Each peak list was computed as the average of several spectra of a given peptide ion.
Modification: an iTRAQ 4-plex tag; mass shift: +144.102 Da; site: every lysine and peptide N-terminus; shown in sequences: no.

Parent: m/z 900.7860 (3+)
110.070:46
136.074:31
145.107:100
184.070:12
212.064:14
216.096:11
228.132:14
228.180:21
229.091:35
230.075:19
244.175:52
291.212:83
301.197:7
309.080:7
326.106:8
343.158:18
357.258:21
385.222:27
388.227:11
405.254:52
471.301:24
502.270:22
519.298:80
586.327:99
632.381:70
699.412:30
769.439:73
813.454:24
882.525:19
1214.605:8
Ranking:
#1 VINDLNNTGEMNNNMIHLNNK (0.99)
Mods: only the fixed ones | Calculated mass: 2699.3363 Da | Share of listed intensity explained: 90% | Cleavages seen: 13 of 20
What each peak is: 110.07: H immonium; 145.11: cleaved tag; 216.10: internal NT; 228.13: internal IN; 229.09: internal NN; 230.08: internal ND; 244.18: b1; 291.21: y1; 343.16: internal IND; 357.26: b2; 385.22: y5 2+; 388.23: y2-NH3; 405.25: y2; 471.30: b3; 502.27: y3-NH3; 519.30: y3; 586.33: b4; 632.38: y4; 699.41: b5; 769.44: y5; 813.45: b6; 882.53: y6; 1214.61: b10

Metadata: The biological source of the sample is Plasmodium falciparum. Fragmentation mode: HCD.